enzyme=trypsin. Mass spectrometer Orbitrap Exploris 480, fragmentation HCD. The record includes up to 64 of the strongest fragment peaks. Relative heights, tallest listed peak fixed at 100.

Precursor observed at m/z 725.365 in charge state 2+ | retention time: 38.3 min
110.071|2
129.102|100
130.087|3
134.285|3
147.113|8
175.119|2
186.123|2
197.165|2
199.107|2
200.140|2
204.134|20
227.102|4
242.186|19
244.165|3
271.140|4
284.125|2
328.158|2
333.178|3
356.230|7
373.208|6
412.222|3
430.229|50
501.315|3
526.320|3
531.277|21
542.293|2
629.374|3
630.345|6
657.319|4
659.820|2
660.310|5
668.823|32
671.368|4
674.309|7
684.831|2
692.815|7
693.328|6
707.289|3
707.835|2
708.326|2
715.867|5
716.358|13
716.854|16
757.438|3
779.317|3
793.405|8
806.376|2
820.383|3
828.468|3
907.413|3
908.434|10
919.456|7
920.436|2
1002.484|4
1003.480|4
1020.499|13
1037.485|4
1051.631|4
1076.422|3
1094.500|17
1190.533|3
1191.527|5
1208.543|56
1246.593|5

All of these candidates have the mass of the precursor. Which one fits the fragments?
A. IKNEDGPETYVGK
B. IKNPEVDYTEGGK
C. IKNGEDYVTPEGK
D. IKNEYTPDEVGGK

C; IKNGEDYVTPEGK.

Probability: 99%
Peaks accounted for: 129.10 -> y1-H2O; 130.09 -> y1-NH3; 147.11 -> y1; 186.12 -> y2-H2O; 199.11 -> int(TP); 204.13 -> y2; 227.10 -> int(PE); 242.19 -> b2; 284.13 -> int(PEG); 333.18 -> y3; 356.23 -> b3; 412.22 -> y4-H2O; 430.23 -> y4; 531.28 -> y5; 542.29 -> b5; 630.35 -> y6; 657.32 -> b6; 659.82 -> y12-H2O^2; 660.31 -> y12-NH3^2; 668.82 -> y12^2; 716.36 -> precursor-H2O^2; 716.85 -> precursor-NH3^2; 793.41 -> y7; 820.38 -> b7; 908.43 -> y8; 919.46 -> b8; 1002.48 -> b9-H2O; 1003.48 -> b9-NH3; 1020.50 -> b9; 1037.49 -> y9; 1094.50 -> y10; 1190.53 -> y11-H2O; 1208.54 -> y11; 1246.59 -> b11